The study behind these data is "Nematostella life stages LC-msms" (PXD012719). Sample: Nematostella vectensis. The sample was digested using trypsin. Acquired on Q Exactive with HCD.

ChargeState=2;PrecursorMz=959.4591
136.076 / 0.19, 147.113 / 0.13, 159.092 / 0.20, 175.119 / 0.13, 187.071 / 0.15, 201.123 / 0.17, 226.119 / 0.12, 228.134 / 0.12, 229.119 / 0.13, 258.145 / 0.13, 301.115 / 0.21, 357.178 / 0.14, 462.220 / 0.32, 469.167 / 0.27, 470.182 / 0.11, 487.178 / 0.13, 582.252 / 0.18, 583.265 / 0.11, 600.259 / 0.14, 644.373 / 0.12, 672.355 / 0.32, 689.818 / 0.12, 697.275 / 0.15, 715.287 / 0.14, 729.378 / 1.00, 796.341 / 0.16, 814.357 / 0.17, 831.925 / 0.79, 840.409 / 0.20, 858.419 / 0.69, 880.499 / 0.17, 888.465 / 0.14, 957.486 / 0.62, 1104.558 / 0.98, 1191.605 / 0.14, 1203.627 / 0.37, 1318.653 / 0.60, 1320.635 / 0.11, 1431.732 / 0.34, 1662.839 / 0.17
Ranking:
1. GAGDGELDVFVEGPLGEEK - high, 99%
PTMs: none | Elemental formula: C83H128N20O32 | Precursor mass error: +1.7 ppm | Bonds covered: 11 of 18 | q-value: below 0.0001 | Protein's organism: Nematostella vectensis | Precursor neutral mass: 1916.904 Da
Matched peaks:
136.076 / 0.19 n/a, 147.113 / 0.13 y1, 159.092 / 0.20 n/a, 175.119 / 0.13 n/a, 187.071 / 0.15 internal GE, 201.123 / 0.17 internal LD-CO, 226.119 / 0.12 n/a, 228.134 / 0.12 n/a, 229.119 / 0.13 internal LD, 258.145 / 0.13 y2-H2O, 301.115 / 0.21 b4, 357.178 / 0.14 n/a, 462.220 / 0.32 y4, 469.167 / 0.27 b6-H2O, 470.182 / 0.11 n/a, 487.178 / 0.13 b6, 582.252 / 0.18 b7-H2O, 583.265 / 0.11 n/a, 600.259 / 0.14 b7, 644.373 / 0.12 n/a, 672.355 / 0.32 y6, 689.818 / 0.12 n/a, 697.275 / 0.15 b8-H2O, 715.287 / 0.14 b8, 729.378 / 1.00 y7, 796.341 / 0.16 b9-H2O, 814.357 / 0.17 b9, 831.925 / 0.79 n/a, 840.409 / 0.20 y8-H2O, 858.419 / 0.69 y8, 880.499 / 0.17 n/a, 888.465 / 0.14 n/a, 957.486 / 0.62 y9, 1104.558 / 0.98 y10, 1191.605 / 0.14 n/a, 1203.627 / 0.37 y11, 1318.653 / 0.60 y12, 1320.635 / 0.11 n/a, 1431.732 / 0.34 y13, 1662.839 / 0.17 n/a